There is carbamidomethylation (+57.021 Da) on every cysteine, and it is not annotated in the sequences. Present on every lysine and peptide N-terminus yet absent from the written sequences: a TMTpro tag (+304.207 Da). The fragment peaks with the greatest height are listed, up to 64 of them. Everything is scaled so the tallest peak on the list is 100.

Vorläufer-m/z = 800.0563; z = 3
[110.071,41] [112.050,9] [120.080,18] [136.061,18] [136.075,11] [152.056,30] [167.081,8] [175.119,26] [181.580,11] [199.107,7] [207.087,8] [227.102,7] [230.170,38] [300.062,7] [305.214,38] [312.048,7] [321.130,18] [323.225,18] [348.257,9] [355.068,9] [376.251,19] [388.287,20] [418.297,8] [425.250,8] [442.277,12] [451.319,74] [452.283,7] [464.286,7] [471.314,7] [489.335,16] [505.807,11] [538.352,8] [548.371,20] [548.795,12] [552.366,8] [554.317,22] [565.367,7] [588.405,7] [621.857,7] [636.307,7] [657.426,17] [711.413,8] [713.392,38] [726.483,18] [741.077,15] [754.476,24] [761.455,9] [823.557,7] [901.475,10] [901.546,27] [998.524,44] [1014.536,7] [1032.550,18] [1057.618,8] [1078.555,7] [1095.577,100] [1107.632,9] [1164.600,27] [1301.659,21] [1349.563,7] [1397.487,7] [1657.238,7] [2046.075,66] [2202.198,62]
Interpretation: AIVS[+79.9663]PFHS[+79.9663]PPSTPSSPGIR
Est. probability: 99%
Mods: phosphorylation on S4 and phosphorylation on S8; Calculated mass: 2397.1456 Da; Matched intensity: 43%; Bonds covered: 9 of 18; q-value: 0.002; Taxon: Mus musculus; Observed mass: 2397.147 Da; Order not shown by the fragments: S4-S8, S11-T12, P13-S15, P16-I18
Matched peaks:
ion	m/z
y1	175.119
y4	442.277
y7	713.392
y9	901.475
y10	998.524
y11	1095.577
b1	376.251
b2	489.335
b3	588.405
y4-NH3	425.250
y11-NH3	1078.555
y12-H3PO4	1164.600
y13-H3PO4	1301.659
b4-H3PO4	657.426
b5-H3PO4	754.476
b6-H3PO4	901.546
a1	348.257
imm(H)	110.071
imm(F)	120.080
cleaved tag	305.214

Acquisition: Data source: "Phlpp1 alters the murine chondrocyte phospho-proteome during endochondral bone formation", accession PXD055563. The sample material stems from Mus musculus. Sample details: material: chondrocytes; extract: phosphopeptide enriched (Fe-NTA); fraction: 08. The sample was digested using trypsin. For these measurements the instrument was Orbitrap Fusion Lumos.